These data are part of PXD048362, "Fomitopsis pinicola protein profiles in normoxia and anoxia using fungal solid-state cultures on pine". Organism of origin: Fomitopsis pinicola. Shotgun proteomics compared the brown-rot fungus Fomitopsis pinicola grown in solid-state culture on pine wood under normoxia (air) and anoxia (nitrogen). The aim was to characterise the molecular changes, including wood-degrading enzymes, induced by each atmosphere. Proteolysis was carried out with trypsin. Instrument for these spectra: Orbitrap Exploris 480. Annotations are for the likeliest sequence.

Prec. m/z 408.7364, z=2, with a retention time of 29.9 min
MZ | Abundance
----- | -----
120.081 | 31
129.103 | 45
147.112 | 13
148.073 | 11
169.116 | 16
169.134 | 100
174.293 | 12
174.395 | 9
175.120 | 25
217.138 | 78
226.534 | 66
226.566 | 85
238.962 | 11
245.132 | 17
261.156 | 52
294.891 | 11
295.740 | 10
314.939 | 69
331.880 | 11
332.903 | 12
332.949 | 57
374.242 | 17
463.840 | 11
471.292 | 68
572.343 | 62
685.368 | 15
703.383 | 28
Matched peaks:
147.112: y1 +K
261.156: y3 +GG
374.242: y4 +I
471.292: y5 +P
572.343: y6 +T
703.383: y7 +M
245.132: b2 +LM
129.103: y1-18
685.368: y7-18
217.138: a2
Match: LMTPIGGK [99%]
Modifications: none; Elemental formula: C36H65N9O10S; Calculated mass: 815.4575 Da; Backbone bonds with an ion: 6 of 7; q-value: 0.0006